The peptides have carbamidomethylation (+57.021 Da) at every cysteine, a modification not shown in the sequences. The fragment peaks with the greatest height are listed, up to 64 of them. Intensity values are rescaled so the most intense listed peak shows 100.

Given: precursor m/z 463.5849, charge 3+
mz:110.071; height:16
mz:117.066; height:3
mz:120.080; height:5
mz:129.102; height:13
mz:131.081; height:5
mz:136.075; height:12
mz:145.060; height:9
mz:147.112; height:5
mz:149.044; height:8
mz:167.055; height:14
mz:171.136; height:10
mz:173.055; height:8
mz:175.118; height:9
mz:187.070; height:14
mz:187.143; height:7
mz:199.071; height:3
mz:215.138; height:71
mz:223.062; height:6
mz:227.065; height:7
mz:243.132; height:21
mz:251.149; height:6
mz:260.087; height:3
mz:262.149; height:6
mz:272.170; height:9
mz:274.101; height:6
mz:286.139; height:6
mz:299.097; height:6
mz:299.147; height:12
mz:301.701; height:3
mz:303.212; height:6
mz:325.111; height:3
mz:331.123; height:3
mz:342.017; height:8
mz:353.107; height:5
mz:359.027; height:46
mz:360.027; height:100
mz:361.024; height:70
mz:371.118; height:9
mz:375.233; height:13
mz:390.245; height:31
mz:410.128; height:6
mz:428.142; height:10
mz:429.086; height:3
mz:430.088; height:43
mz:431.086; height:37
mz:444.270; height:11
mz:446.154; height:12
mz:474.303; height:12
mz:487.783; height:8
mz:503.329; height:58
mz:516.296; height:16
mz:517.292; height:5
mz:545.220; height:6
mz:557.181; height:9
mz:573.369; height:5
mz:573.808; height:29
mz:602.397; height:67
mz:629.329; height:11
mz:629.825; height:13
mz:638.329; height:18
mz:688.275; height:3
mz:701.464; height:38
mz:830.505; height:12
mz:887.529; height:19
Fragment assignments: [(147.112, "y1"), (303.212, "y2"), (390.245, "y3"), (503.329, "y4"), (602.397, "y5"), (301.701, "y5++"), (701.464, "y6"), (830.505, "y7"), (887.529, "y8"), (444.270, "y8++"), (487.783, "y9++"), (516.296, "y10++"), (573.808, "y11++"), (638.329, "y12++"), (243.132, "b2"), (688.275, "b7"), (129.102, "y1-H2O"), (629.329, "y12-H2O++"), (215.138, "a2"), (117.066, "internal GS-CO"), (145.060, "internal GS"), (173.055, "internal DG"), (187.070, "internal GE"), (260.087, "internal DGS"), (274.101, "internal SGE"), (286.139, "internal GEV"), (331.123, "internal GSGE"), (629.825, "y12-H2O++ isotope")]
Best hit: IEDGSGEVVLSRK
Reliability: 0.99
Mods: none | Theoretical neutral mass: 1387.7307 Da | Precursor error: +1.6 ppm | Intensity explained: 48% | Bonds covered: 12 of 12 | Protein: Complement C3 (C3, P01024) | Organism: Homo sapiens | Measured neutral mass: 1387.733 Da | Order not shown by the fragments: none

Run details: This one is from Homo sapiens. Conditions of this sample: material: urine; clinical group: healthy; extract: protein fraction (ultrafiltration retentate, digested); fraction: fraction 6; method: LC-MS/MS, Q Exactive. The data were collected using HCD fragmentation.